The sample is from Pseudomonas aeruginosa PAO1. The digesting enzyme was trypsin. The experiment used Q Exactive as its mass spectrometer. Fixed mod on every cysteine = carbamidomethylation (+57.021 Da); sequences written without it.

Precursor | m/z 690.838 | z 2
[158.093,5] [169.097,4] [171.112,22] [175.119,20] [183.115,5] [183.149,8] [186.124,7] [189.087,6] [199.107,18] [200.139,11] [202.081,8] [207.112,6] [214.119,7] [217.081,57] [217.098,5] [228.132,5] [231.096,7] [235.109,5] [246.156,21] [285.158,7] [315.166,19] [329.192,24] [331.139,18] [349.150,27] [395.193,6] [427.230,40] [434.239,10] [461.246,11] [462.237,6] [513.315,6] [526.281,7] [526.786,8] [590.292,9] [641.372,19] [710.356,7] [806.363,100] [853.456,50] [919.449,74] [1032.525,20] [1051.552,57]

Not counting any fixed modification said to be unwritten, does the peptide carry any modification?
No modification to report.

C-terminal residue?
Arginine (R).

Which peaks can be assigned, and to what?
- y1, 175.119
- y2, 246.156
- y4, 461.246
- y5, 590.292
- y7, 806.363
- y8, 919.449
- y9, 1032.525
- b2, 235.109
- b3, 349.150
- b4, 462.237
- y1-NH3, 158.093
- y3-H2O, 329.192
- b2-H2O, 217.098
- b3-H2O, 331.139
- a2, 207.112
- a4, 434.239
- SE-CO internal, 189.087
- NL-CO internal, 200.139
- SN internal, 202.081
- SE internal, 217.081
- NL internal, 228.132
- SNL internal, 315.166

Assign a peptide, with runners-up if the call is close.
{"FSNLLSEENTAR": 0.99}